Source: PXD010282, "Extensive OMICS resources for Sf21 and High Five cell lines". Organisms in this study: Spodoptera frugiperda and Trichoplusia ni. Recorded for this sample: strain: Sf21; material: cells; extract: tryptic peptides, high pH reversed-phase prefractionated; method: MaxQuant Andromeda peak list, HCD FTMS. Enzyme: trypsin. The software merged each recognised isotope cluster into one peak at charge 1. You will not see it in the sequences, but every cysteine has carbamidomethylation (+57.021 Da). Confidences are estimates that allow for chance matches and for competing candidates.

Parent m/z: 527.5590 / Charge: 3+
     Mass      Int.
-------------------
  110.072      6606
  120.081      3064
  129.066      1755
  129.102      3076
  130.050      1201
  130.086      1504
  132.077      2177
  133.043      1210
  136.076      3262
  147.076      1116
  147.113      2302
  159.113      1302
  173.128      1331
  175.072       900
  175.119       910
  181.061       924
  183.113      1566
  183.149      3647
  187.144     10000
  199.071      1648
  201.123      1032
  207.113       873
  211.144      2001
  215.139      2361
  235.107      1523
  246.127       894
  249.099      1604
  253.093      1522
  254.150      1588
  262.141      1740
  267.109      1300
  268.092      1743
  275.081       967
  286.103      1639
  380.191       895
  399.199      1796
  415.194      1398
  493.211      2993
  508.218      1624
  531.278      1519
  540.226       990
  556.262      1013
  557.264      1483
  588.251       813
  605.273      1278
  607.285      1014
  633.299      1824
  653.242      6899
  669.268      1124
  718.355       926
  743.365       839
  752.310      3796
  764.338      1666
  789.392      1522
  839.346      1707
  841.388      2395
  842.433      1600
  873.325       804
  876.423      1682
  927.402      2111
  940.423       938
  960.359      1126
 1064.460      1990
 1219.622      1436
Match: NCIEHYMSFHDK
Confidence: very high, 99%
Other candidates: n/a
PTMs: only the fixed ones | Elemental formula: C68H97N19O21S2 | Calculated mass: 1579.6548 Da | Intensity explained: 29% | Bonds covered: 8 of 11 | Residues the ladder does not order: N1-C2, I3-E4, S8-F9
Annotated peaks:
147.113 → y1
262.141 → y2
399.199 → y3
633.299 → y5
764.338 → y6
927.402 → y7
1064.460 → y8
275.081 → b2
129.102 → y1-H2O
130.086 → y1-NH3
588.251 → y9-H2O++
380.191 → int. IEH
540.226 → int. CIEH
110.072 → immonium H
120.081 → immonium F
133.043 → immonium C(cam)
136.076 → immonium Y